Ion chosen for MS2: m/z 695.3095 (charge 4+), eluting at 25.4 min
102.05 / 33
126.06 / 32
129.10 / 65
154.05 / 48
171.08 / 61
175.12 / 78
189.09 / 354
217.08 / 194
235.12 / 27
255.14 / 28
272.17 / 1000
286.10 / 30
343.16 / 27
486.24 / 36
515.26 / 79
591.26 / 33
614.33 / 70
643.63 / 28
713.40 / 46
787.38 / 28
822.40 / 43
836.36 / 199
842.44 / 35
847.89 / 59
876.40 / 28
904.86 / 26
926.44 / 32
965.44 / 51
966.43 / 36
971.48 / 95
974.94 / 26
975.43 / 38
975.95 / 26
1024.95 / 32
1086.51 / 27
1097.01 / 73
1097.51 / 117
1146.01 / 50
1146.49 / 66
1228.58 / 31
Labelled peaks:
ion	m/z
y1	175.12
y2	272.17
y5	515.26
y6	614.33
y7	713.40
y8	842.44
b2	217.08
b16^2	904.86
b23^3	836.36
y2-NH3	255.14
b3-H2O	286.10
b11-H3PO4^2	591.26
a2	189.09
internal-VGAD	343.16
imm. E	102.05
Proposed sequence: SESGTDLREHS[+79.9663]PSESEKEVVGADPR (70%); alternatively SES[+79.9663]GTDLREHSPSESEKEVVGADPR (10%)
Positional isomers that this scan does not fully resolve.

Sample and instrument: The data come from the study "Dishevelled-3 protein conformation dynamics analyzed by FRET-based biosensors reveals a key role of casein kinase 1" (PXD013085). Organism: Homo sapiens. Recorded for this sample: strain: HEK293; material: immunoprecipitated FLAG-DVL3 gel band from cells; genotype: FLAG-DVL3 overexpression; extract: TiO2 phosphopeptide enrichment; method: nanoLC-MS/MS DDA HCD, 65 min gradient. Digestion was done with trypsin. The data were collected using HCD fragmentation.